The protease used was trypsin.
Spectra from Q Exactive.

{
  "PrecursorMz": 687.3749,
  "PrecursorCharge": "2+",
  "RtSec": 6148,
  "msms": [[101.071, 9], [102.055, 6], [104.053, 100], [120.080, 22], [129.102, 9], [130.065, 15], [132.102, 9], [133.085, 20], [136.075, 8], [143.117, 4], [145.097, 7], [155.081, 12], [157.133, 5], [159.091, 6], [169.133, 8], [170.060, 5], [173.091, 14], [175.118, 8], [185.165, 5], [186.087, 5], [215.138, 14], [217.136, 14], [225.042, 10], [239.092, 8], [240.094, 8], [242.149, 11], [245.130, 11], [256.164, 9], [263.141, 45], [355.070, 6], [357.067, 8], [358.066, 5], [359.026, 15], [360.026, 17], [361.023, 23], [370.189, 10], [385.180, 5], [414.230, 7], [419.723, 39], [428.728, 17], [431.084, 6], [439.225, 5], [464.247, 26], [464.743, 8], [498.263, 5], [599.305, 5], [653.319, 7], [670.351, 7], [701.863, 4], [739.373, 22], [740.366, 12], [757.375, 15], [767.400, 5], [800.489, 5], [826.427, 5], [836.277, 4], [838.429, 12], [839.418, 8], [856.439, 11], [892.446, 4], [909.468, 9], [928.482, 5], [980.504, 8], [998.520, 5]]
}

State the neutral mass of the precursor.
Evaluating 2 × (m/z − 1.00728) gives 1372.735 Da.

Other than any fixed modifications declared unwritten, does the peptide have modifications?
The answer is no.

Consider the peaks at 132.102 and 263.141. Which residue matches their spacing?
Spacing 131.039 -> methionine (M), residue mass 131.040.

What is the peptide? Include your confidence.
TALQNAASVAALML
Reliability: 99%
Next best: none close

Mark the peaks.
immonium M = 104.053 | y2 = 263.141 | b8-H2O = 739.373 | b8 = 757.375 | b2 = 173.091 | b9-H2O = 838.429 | b8-NH3 = 740.366 | b2-H2O = 155.081 | int. LQ = 242.149 | y2-H2O = 245.130 | b9 = 856.439 | immonium Q = 101.071 | b10-H2O = 909.468 | y1 = 132.102 | int. AAL = 256.164 | b11-H2O = 980.504 | b9-NH3 = 839.418 | b7 = 670.351 | b7-NH3 = 653.319 | a2 = 145.097 | b4 = 414.230 | b6 = 599.305 | b11 = 998.520 | int. QNAA = 385.180 | int. NA = 186.087

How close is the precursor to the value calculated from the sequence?
A theoretical m/z of 687.3765 puts the error at -2.3 ppm.